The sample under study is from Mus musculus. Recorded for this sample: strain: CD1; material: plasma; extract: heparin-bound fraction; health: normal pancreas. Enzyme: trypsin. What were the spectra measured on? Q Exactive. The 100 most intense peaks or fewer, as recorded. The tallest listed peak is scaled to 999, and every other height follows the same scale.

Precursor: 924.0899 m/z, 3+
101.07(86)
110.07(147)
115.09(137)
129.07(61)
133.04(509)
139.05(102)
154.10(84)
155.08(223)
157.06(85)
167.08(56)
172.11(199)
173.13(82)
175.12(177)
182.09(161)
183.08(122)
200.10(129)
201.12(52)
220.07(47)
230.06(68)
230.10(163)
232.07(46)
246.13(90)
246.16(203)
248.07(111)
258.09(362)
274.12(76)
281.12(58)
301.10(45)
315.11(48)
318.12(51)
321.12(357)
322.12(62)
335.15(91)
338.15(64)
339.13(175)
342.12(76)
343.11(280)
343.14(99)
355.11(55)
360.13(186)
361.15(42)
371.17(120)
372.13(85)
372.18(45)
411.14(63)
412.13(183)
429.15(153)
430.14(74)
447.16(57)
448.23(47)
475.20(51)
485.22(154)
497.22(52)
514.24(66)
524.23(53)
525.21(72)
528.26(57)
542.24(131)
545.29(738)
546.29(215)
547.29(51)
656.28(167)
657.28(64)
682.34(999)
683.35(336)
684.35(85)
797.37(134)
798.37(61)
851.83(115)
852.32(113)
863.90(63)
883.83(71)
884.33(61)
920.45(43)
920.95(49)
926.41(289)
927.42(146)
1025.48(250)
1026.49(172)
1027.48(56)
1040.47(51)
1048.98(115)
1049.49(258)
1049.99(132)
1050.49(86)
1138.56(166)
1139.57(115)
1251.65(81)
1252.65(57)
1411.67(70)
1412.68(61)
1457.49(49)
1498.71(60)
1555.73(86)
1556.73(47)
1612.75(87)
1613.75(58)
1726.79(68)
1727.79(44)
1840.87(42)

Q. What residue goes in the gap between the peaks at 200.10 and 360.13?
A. Difference 160.03, in line with cysteine (C) with carbamidomethylation (residue mass 160.03).

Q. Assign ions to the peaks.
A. y_1 +R at 175.12, y_2 +C[Carbamidomethyl] at 335.15, y_3 +L at 448.23, y_4 +P at 545.29, y_5 +H at 682.34, y_6 +D at 797.37, y_7 +E at 926.41, y_8 +V at 1025.48, y_9 +L at 1138.56, y_10 +L at 1251.65, y_11 +C[Carbamidomethyl] at 1411.67, y_12 +S at 1498.71, y_13 +G at 1555.73, y_14 +G at 1612.75, y_15 +N at 1726.79, y_15^2 at 863.90, y_16^2 +L at 920.45, y_18^2 +PC[Carbamidomethyl] at 1048.98, b_2 +QA at 200.10, b_3 +C[Carbamidomethyl] at 360.13, b_4 +S at 447.16, y_2-NH3 at 318.12, y_4-NH3 at 528.26, y_18-NH3^2 at 1040.47, b_2-H2O at 182.09, b_2-NH3 at 183.08, b_3-H2O at 342.12, b_3-NH3 at 343.11, b_4-H2O at 429.15, b_4-NH3 at 430.14, b_5-H2O at 542.24, b_6-H2O at 656.28, a_1 at 101.07, a_2 at 172.11, internal SI-CO at 173.13, internal SI at 201.12, internal C[Carbamidomethyl]S-CO at 220.07, internal C[Carbamidomethyl]S-H2O at 230.06, internal PC[Carbamidomethyl]-CO at 230.10, internal AC[Carbamidomethyl] at 232.07, internal C[Carbamidomethyl]L-CO at 246.13, internal C[Carbamidomethyl]S at 248.07, internal PC[Carbamidomethyl] at 258.09, internal C[Carbamidomethyl]L at 274.12, internal C[Carbamidomethyl]SI-H2O at 343.14, internal C[Carbamidomethyl]SI at 361.15, internal PC[Carbamidomethyl]L at 371.17, internal NPC[Carbamidomethyl] at 372.13, internal C[Carbamidomethyl]SIN at 475.20, internal INPC[Carbamidomethyl] at 485.22, immonium H at 110.07, immonium C(cam) at 133.04, internal PC[Carbamidomethyl]L 13C at 372.18, y_4 13C at 546.29, b_6-H2O 13C at 657.28, y_5 13C at 683.35, y_5 13C2 at 684.35, y_6 13C at 798.37, y_16^2 13C at 920.95, y_7 13C at 927.42, y_8 13C at 1026.49, y_18^2 13C at 1049.49, y_18^2 13C2 at 1049.99, y_18^2 13C3 at 1050.49, y_9 13C at 1139.57, y_10 13C at 1252.65, y_11 13C at 1412.68, y_13 13C at 1556.73, y_14 13C at 1613.75, y_15 13C at 1727.79

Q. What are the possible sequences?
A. QAC[Carbamidomethyl]SINPC[Carbamidomethyl]LNGGSC[Carbamidomethyl]LLVEDHPLC[Carbamidomethyl]R
ID confidence: 0.99